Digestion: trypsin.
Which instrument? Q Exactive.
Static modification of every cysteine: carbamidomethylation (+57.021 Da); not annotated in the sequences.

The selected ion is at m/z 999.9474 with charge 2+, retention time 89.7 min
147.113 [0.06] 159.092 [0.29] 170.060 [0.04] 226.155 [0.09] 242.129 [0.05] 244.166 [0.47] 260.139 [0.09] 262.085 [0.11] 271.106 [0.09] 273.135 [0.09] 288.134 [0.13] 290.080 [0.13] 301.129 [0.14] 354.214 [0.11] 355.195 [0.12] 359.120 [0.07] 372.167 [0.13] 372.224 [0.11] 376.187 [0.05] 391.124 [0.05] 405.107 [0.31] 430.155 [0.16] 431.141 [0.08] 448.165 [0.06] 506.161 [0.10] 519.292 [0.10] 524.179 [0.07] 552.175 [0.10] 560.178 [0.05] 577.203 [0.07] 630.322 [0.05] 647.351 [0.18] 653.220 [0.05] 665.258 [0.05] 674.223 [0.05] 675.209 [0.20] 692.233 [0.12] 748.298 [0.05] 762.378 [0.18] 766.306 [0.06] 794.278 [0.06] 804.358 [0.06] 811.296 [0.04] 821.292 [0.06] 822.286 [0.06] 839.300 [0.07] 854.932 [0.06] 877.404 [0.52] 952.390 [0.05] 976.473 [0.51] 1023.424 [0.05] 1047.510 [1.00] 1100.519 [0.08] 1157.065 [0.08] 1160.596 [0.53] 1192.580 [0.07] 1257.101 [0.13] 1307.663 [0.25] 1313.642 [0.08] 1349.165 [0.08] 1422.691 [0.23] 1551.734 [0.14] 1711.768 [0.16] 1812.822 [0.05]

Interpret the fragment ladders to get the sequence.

Precursor m/z = 999.9474, charge = 2+, neutral mass = 1997.880 Da.

Here is the y series, read from the C-terminus and starting from water plus a proton (19.018):
y1 147.113: +128.095 = K
y2 244.166: +97.053 = P
y3 372.224: +128.058 = Q
y4 519.292: +147.068 = F
y5 647.351: +128.059 = Q
y6 762.378: +115.027 = D
y7 877.404: +115.026 = D
y8 976.473: +99.069 = V
y9 1047.510: +71.037 = A
y10 1160.596: +113.086 = L/I
y11 1307.663: +147.067 = F
y12 1422.691: +115.028 = D
y13 1551.734: +129.043 = E
y14 1711.768: +160.034 = C(+57.02)
y15 1812.822: +101.054 = T
MH+ exceeds the last y ion by 186.07, corresponding to W

b ladder from the N-terminus, baseline proton = 1.007:
b2 288.134: +287.127 = maybe M + R, or T + W; order not shown
b3 448.165: +160.031 = C(+57.02)
b4 577.203: +129.038 = E
b5 692.233: +115.030 = D
b6 839.300: +147.067 = F
b7 952.390: +113.090 = L/I
b8 1023.424: +71.034 = A

The matched sequence, WTCEDFLAVDDQFQPK, has a theoretical mass of 1997.883 Da. Caveat: nothing in these steps tells L from I.

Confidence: firm, 99%
Peak identities: 147.113 y1 | 244.166 y2 | 372.224 y3 | 519.292 y4 | 647.351 y5 | 762.378 y6 | 877.404 y7 | 976.473 y8 | 1047.510 y9 | 1160.596 y10 | 1307.663 y11 | 1422.691 y12 | 1551.734 y13 | 1711.768 y14 | 1812.822 y15 | 288.134 b2 | 448.165 b3 | 577.203 b4 | 692.233 b5 | 839.300 b6 | 952.390 b7 | 1023.424 b8 | 226.155 y2-H2O | 354.214 y3-H2O | 355.195 y3-NH3 | 630.322 y5-NH3 | 430.155 b3-H2O | 674.223 b5-H2O | 821.292 b6-H2O | 260.139 a2 | 262.085 int(TC) | 290.080 int(CE) | 359.120 int(DDQ) | 376.187 int(DFL) | 405.107 int(CED) | 552.175 int(CEDF) | 159.092 Imm-W